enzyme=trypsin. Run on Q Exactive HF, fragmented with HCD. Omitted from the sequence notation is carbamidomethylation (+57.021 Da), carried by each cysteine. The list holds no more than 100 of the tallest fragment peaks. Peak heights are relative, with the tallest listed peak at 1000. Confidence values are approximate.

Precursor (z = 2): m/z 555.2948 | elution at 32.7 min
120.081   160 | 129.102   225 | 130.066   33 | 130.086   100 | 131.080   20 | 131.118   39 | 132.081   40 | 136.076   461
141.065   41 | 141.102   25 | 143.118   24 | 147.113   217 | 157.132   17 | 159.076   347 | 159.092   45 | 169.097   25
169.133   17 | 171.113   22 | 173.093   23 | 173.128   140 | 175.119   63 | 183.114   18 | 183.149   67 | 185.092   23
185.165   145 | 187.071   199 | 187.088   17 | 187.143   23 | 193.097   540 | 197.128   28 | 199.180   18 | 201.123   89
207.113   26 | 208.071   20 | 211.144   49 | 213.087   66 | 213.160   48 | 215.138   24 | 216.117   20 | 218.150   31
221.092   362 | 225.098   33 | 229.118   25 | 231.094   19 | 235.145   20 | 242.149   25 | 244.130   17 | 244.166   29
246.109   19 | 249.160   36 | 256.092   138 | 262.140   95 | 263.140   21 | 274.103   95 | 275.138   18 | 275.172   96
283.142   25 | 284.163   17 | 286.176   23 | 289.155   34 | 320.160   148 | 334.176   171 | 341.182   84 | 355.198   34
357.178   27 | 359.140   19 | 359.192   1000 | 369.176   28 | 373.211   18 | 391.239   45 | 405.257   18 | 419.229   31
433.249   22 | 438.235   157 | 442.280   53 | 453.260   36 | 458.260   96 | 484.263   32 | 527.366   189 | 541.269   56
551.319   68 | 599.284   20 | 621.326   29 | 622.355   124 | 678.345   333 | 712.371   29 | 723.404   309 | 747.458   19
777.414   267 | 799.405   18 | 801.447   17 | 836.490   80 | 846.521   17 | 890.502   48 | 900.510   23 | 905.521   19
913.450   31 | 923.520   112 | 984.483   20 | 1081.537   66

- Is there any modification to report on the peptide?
  None.

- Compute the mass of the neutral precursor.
  Subtract 1.00728 from the m/z and multiply the result by 2: 1108.575 Da.

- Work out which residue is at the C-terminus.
  It is lysine (K).

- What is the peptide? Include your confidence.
  DASLTAIYGAK - 99%

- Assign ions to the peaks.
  {"147.113": "y_1", "218.150": "y_2", "275.172": "y_3", "438.235": "y_4", "551.319": "y_5", "622.355": "y_6", "723.404": "y_7", "836.490": "y_8", "923.520": "y_9", "187.071": "b_2", "274.103": "b_3", "129.102": "y_1-H2O", "130.086": "y_1-NH3", "201.123": "y_2-NH3", "453.260": "y_9-H2O^2", "256.092": "b_3-H2O", "369.176": "b_4-H2O", "159.076": "a_2", "246.109": "a_3", "286.176": "int(LTA)", "334.176": "int(IYG)", "373.211": "int(ASLT)", "136.076": "immonium Y"}